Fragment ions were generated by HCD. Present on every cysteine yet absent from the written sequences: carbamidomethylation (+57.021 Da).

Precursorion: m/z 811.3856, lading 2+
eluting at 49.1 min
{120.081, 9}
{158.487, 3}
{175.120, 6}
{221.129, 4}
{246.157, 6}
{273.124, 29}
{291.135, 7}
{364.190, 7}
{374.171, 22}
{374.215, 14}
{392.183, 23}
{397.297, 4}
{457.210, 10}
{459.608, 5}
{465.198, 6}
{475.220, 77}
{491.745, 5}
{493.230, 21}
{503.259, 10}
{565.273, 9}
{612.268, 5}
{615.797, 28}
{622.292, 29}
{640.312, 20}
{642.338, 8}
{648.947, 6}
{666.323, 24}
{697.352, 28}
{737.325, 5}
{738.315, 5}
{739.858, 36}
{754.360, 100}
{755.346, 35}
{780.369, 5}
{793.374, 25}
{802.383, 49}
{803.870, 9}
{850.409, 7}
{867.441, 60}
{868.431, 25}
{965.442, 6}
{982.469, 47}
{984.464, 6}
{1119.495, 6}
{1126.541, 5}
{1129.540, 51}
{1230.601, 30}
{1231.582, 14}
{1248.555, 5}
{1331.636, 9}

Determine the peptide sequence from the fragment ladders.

With a charge of 2+, the precursor at m/z 811.3856 amounts to 1620.757 Da as a neutral molecule.

Beginning at water plus a proton (19.018), read the y ions from the C-terminus:
y1 175.120: +156.102 = R
y2 246.157: +71.037 = A
y3 374.215: +128.058 = Q
y4 503.259: +129.044 = E
y5 640.312: +137.053 = H
y ion 754.360: +114.048 = maybe N, or G + G
y ion 867.441: +113.081 = L/I
y ion 1129.540: +262.099 = a mass that would fit D + F, or M + M
y ion 1331.636: +202.096 = a mass that would fit A + M, or T + T
Beyond the last y ion, up to the whole peptide (MH+): 290.13 = an unresolved gap

b ladder (N-terminus first), start = proton (1.007):
b ion 291.135: +290.128 = an unresolved gap
b ion 392.183: +101.048 = T
b ion 493.230: +101.047 = T
b ion 1248.555: +755.325 = an unresolved gap
Subtracting water and the last b ion from MH+: 355.20 = an unresolved gap

So far the sequence reads [290.128]TT[262.099]L[114.048]HEQAR, with masses in place of the unread parts. Leu and Ile weigh the same, so both are written L.

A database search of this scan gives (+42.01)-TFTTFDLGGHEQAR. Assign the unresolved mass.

(+42.01)-TF accounts for the 290.128 gap (calc. 290.127).
FD accounts for the 262.099 gap (calc. 262.095).
GG accounts for the 114.048 gap (calc. 114.043).
The peptide's calculated mass is 1620.753 Da.

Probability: 99%
Peaks accounted for:
120.081	Imm-F
175.120	y(1)
246.157	y(2)
273.124	b(2)-H2O
291.135	b(2)
364.190	a(3)
374.171	b(3)-H2O
374.215	y(3)
392.183	b(3)
465.198	internal-TTFD
475.220	b(4)-H2O
491.745	y(9)^2+
493.230	b(4)
503.259	y(4)
565.273	y(10)^2+
615.797	y(11)^2+
622.292	b(5)-H2O
640.312	y(5)
666.323	y(12)^2+
739.858	y(13)^2+
754.360	y(7)
802.383	p-H2O^2+
867.441	y(8)
965.442	y(9)-NH3
1129.540	y(10)
1248.555	b(11)
1331.636	y(12)